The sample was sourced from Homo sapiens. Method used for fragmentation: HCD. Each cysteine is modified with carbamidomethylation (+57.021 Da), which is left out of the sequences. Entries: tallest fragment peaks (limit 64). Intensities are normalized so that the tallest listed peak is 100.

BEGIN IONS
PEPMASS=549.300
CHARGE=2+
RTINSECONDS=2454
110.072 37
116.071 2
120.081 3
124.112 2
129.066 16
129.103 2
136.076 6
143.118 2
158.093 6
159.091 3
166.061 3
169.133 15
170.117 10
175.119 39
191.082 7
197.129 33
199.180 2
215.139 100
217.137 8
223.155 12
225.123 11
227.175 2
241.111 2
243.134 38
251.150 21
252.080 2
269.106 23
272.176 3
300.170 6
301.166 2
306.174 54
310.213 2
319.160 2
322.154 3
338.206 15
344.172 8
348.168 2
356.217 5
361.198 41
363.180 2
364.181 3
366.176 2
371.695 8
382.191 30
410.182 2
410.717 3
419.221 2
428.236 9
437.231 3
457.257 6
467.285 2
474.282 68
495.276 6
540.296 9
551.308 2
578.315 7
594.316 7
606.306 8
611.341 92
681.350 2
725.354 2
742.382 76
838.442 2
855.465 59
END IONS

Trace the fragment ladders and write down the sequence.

The precursor m/z of 549.300 at charge 2+ translates to a neutral mass of 1096.585 Da.

y-ion ladder, read starting at the C-terminus, from H2O plus a proton (19.018):
y1 175.119: +156.101 = R
y2 361.198: +186.079 = W
y3 474.282: +113.084 = L/I
y4 611.341: +137.059 = H
y5 742.382: +131.041 = M
y6 855.465: +113.083 = L/I
The last y ion falls 242.13 short of MH+, which corresponds to a gap that fits E + L/I, or K + N (order open)

Starting from a proton (1.007), the b series reads from the N-terminus:
b2 243.134: +242.127 = a gap that fits E + L/I, or K + N (order open)
b3 356.217: +113.083 = L/I

These steps get as far as <242.127>LMHLWR, leaving the gaps open. L is written for L/I.

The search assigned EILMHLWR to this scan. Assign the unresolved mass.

242.127 Da is EI, whose residues add up to 242.127.
Whole peptide: calculated 1096.585 Da, measured 1096.585.

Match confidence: near certain
Interpreted peaks: y1 = 175.12; y2 = 361.20; y3 = 474.28; y4 = 611.34; y4^2+ = 306.17; y5 = 742.38; y5^2+ = 371.70; y6 = 855.47; y6^2+ = 428.24; b2 = 243.13; b3 = 356.22; y1-NH3 = 158.09; y2-NH3 = 344.17; y3-NH3 = 457.26; y4-NH3 = 594.32; y5-NH3 = 725.35; y5-NH3^2+ = 363.18; y6-NH3 = 838.44; b2-H2O = 225.12; b3-H2O = 338.21; b5-H2O = 606.31; a2 = 215.14; precursor-H2O^2+ = 540.30; int IL-CO = 199.18; int HL-CO = 223.16; int IL = 227.18; int MH-CO = 241.11; int HL = 251.15; int MH = 269.11; int LW-CO = 272.18; int LW = 300.17; int LMH = 382.19; int HLW = 437.23; int ILMH = 495.28; Imm-H = 110.07; Imm-W = 159.09